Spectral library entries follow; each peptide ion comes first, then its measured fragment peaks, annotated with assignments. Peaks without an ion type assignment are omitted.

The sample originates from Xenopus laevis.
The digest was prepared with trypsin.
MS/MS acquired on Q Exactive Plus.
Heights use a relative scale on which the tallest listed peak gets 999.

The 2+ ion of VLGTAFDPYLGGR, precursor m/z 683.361
  120.0809, int 34 [immonium F]
  136.0755, int 559 [immonium Y]
  185.1644, int 577 [a2]
  213.1592, int 201 [b2]
  270.1808, int 51 [b3]
  645.3229, int 113 [y6-17]
  662.3602, int 999 [y6]
  777.3828, int 151 [y7]
  924.4430, int 185 [y8]
  995.4872, int 129 [y9]
  1096.5444, int 37 [y10]
  1135.5443, int 37 [y11-18]
  1153.5673, int 291 [y11]
Probability: 99%

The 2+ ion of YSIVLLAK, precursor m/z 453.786
  84.0810, int 57 [immonium K-17]
  86.0970, int 507 [immonium L/I]
  129.1019, int 59 [y1-18]
  130.0862, int 41 [y1-17]
  136.0756, int 999 [immonium Y]
  147.1127, int 169 [y1]
  218.1497, int 150 [y2]
  223.1072, int 178 [a2]
  251.1013, int 58 [b2]
  300.1908, int 53 [int. SIV]
  326.2430, int 67 [int. IVL]
  331.2351, int 54 [y3]
  444.3165, int 71 [y4]
  543.3854, int 53 [y5]
  656.4720, int 144 [y6]
  743.4941, int 135 [y7]
Probability: 99%

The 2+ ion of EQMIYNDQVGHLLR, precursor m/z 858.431
  175.1186, int 108 [y1]
  240.0972, int 436 [b2-18]
  258.1081, int 842 [b2]
  288.2026, int 84 [y2]
  371.1387, int 568 [b3-18]
  389.1469, int 482 [b3]
  484.2222, int 86 [b4-18]
  538.3494, int 60 [y4]
  595.3644, int 456 [y5]
  607.8182, int 102 [y10^2+]
  694.4310, int 80 [y6]
  805.4673, int 65 [y7-17]
  822.4915, int 393 [y7]
  937.5224, int 257 [y8]
  1051.5675, int 511 [y9]
  1197.6053, int 85 [y10-17]
  1214.6230, int 999 [y10]
  1327.7158, int 322 [y11]
  1458.7537, int 244 [y12]
Probability: 99%

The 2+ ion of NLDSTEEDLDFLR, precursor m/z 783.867
  175.1184, int 105 [y1]
  200.1381, int 999 [a2]
  211.1069, int 137 [b2-17]
  228.1340, int 580 [b2]
  435.2696, int 196 [y3]
  663.3828, int 191 [y5]
  778.4025, int 124 [y6]
  907.4516, int 193 [y7]
  1036.5026, int 137 [y8]
  1224.5631, int 310 [y10]
  1339.6124, int 594 [y11]
Probability: 99%

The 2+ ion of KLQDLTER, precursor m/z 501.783
  84.0811, int 999 [immonium K-17]
  86.0972, int 83 [immonium L/I]
  101.1073, int 62 [a1]
  175.1182, int 87 [y1]
  518.2892, int 213 [y4]
  633.3181, int 90 [y5]
  761.3773, int 519 [y6]
  874.4551, int 291 [y7]
Probability: 99%